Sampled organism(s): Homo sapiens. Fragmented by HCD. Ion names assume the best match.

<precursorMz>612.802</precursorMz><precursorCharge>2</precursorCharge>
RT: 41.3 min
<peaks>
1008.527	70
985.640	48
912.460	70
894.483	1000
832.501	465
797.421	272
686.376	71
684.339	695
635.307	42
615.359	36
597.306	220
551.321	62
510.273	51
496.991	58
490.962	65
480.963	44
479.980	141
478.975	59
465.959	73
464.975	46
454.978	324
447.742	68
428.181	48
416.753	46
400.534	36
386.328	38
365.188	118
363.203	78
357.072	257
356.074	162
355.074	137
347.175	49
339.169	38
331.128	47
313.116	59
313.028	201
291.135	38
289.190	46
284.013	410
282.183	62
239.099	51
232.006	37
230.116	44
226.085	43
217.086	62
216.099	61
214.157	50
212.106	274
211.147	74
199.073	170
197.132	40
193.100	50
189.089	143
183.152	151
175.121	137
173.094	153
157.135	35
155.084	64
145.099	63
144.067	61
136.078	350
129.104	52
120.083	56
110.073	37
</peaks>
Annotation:
| m/z | ion |
|---|---|
| 175.121 | y1 +R |
| 363.203 | y3 +ST |
| 510.273 | y4 +F |
| 597.306 | y5 +S |
| 684.339 | y6 +S |
| 797.421 | y7 +L |
| 894.483 | y8 +P |
| 447.742 | y8++ |
| 1008.527 | y9 +N |
| 217.086 | b2 +N[+0.9840]T |
| 331.128 | b3 +N |
| 428.181 | b4 +P |
| 199.073 | b2-H2O |
| 313.116 | b3-H2O |
| 189.089 | a2 |
| 120.083 | imm F |
Peptide matches:
1) N[+0.9840]TNPLSSFSTR | 98%
Modified residues: deamidation on N1; Elemental formula: C51H81N15O20; Calculated mass: 1223.5782 Da; Intensity explained: 39%; Backbone bonds with an ion: 8 of 10; Protein: Proto-oncogene c-Rel (REL, Q04864); Location: 424-434; Species: Homo sapiens; Observed mass: 1223.589 Da